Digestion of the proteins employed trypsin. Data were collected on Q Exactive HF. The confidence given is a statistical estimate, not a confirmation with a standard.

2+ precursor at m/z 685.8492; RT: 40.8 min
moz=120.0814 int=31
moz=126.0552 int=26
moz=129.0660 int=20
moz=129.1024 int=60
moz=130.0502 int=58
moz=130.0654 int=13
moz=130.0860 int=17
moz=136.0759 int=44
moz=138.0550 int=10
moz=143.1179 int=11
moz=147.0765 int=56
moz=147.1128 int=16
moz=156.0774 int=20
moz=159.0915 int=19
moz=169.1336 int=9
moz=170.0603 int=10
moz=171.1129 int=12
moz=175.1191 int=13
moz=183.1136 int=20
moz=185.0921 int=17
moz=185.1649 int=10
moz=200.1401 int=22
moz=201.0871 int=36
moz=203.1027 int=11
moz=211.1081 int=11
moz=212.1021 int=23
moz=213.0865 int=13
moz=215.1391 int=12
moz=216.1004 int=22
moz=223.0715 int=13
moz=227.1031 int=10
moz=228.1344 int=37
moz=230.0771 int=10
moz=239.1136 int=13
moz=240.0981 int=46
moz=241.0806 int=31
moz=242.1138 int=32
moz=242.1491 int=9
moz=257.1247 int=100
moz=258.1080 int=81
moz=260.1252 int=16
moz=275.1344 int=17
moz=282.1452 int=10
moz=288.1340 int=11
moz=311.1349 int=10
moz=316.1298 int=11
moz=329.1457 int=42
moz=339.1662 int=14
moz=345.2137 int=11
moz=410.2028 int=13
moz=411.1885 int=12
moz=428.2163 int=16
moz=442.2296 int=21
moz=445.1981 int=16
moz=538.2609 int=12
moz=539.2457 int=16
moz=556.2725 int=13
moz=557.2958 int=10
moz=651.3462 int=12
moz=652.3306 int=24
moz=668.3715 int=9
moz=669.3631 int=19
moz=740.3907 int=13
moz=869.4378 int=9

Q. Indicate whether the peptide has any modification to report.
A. No, there is none to report.

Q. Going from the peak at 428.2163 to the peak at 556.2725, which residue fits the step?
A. The match is glutamine (Q): gap 128.0562, residue mass 128.0586.

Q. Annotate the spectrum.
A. 147.08 [y1 +Q], 275.13 [y2 +Q], 228.13 [b2 +QV], 428.22 [b4 +AE], 556.27 [b5 +Q], 669.36 [b6 +L], 740.39 [b7 +A], 869.44 [b8 +E], 129.07 [y1-H2O], 130.05 [y1-NH3], 257.12 [y2-H2O], 258.11 [y2-NH3], 211.11 [b2-NH3], 282.15 [b3-NH3], 410.20 [b4-H2O], 411.19 [b4-NH3], 538.26 [b5-H2O], 539.25 [b5-NH3], 651.35 [b6-H2O], 652.33 [b6-NH3], 200.14 [a2], 311.13 [int(AEQ-H2O)], 329.15 [int(AEQ)], 442.23 [int(AEQL)]

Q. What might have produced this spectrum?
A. QVAEQLAEQVQQ (prob. 99%)

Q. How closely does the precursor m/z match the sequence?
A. The calculated value is m/z 685.8492, and the resulting error is +0.1 ppm.

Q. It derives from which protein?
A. Uncharacterized protein (ALT_7902, A0AAN4TDK9, Aspergillus lentulus), residues 194 to 205; the same sequence is also encoded elsewhere (other genes: 2).